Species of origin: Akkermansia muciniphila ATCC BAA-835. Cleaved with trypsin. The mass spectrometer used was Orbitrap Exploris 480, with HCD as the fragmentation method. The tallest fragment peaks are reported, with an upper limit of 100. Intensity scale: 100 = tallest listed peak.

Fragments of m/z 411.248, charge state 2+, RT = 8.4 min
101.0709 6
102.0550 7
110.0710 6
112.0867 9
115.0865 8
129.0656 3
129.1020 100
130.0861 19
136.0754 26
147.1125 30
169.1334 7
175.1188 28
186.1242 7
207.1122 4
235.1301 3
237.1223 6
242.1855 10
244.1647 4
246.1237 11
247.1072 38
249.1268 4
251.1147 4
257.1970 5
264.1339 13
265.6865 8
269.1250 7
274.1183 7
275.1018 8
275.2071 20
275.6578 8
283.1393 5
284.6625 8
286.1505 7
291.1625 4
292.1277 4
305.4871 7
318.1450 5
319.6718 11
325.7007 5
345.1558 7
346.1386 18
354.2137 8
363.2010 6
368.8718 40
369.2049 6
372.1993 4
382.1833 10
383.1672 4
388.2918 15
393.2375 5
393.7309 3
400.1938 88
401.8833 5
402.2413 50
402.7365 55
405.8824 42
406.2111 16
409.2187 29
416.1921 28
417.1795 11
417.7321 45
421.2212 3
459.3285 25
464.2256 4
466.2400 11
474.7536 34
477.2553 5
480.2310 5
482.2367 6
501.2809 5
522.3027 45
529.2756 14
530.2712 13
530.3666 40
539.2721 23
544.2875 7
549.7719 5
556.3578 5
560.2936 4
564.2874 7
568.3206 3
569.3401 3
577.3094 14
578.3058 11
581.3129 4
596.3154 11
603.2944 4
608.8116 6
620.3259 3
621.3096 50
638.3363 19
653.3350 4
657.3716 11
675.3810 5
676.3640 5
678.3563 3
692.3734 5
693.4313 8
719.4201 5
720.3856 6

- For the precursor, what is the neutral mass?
  820.481 Da, which is the difference m/z − 1.00728 multiplied by 2.

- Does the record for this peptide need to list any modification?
  The answer is no.

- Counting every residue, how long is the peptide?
  The peptide is 7 residues long.

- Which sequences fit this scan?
  QYAALKK (0.99)

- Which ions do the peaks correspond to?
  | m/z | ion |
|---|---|
| 101.0709 | a1 |
| 129.1020 | y1-H2O |
| 130.0861 | y1-NH3 |
| 136.0754 | imm Y |
| 147.1125 | y1 |
| 257.1970 | y2-H2O |
| 264.1339 | a2 |
| 265.6865 | y5 2+ |
| 274.1183 | b2-H2O |
| 275.1018 | b2-NH3 |
| 275.2071 | y2 |
| 292.1277 | b2 |
| 345.1558 | b3-H2O |
| 346.1386 | b3-NH3 |
| 388.2918 | y3 |
| 402.2413 | parent-H2O 2+ |
| 402.7365 | parent-NH3 2+ |
| 416.1921 | b4-H2O |
| 417.1795 | b4-NH3 |
| 459.3285 | y4 |
| 529.2756 | b5-H2O |
| 530.3666 | y5 |
| 657.3716 | b6-H2O |
| 675.3810 | b6 |
| 693.4313 | y6 |
Another precursor seems to contribute: ERNPVGSYRR, 3+, precursor 411.89. Ions: y1 175.1188, b2 286.1505, b3 400.1938, y4 581.3129, b5 596.3154, y5 638.3363, b6 653.3350